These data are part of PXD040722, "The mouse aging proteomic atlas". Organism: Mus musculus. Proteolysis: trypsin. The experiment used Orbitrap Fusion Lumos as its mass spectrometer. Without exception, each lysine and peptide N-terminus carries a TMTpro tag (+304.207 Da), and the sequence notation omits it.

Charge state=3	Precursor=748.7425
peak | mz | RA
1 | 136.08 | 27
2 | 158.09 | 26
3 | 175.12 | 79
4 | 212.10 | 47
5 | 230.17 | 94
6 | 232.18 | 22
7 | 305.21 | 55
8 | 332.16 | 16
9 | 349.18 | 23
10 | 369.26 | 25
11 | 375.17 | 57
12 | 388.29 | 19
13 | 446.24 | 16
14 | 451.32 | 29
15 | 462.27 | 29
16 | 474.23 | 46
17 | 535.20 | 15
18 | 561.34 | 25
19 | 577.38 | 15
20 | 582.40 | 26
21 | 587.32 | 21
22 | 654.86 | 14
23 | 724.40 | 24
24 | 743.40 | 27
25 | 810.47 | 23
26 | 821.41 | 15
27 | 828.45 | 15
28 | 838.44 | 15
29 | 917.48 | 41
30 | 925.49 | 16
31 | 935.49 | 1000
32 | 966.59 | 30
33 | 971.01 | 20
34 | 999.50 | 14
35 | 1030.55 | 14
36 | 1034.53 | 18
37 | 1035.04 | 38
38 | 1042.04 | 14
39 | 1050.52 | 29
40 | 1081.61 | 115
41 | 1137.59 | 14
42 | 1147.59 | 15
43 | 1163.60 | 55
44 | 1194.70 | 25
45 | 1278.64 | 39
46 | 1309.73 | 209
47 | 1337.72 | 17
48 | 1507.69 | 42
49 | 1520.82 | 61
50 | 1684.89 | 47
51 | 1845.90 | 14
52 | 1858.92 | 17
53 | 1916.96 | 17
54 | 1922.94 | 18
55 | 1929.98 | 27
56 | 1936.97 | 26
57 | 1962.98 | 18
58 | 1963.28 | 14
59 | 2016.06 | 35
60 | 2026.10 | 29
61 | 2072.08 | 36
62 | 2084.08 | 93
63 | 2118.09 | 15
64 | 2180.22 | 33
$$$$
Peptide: KGGDDLDPNYVLSSR
P(correct): 99%
Lower-ranked matches: nothing close
Theoretical neutral mass: 2243.2043 Da
Mass error: +0.6 ppm
Share of listed intensity explained: 70%
Cleavages seen: 11 of 14
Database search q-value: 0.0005
Protein's organism: Mus musculus
Precursor neutral mass: 2243.206 Da
Order not shown by the fragments: G2-D4
Ion assignments:
136.08 → immonium Y
158.09 → y1-NH3
175.12 → y1
212.10 → int PN
305.21 → intact tag
332.16 → y3-NH3
349.18 → y3
369.26 → b1 2+
375.17 → int PNY
462.27 → y4
474.23 → int PNYV
561.34 → y5
587.32 → int PNYVL
724.40 → y6
821.41 → y7-NH3
838.44 → y7
917.48 → y8-H2O
935.49 → y8
966.59 → b4
1050.52 → y9
1081.61 → b5
1163.60 → y10
1194.70 → b6
1278.64 → y11
1309.73 → b7
1507.69 → y14
1520.82 → b9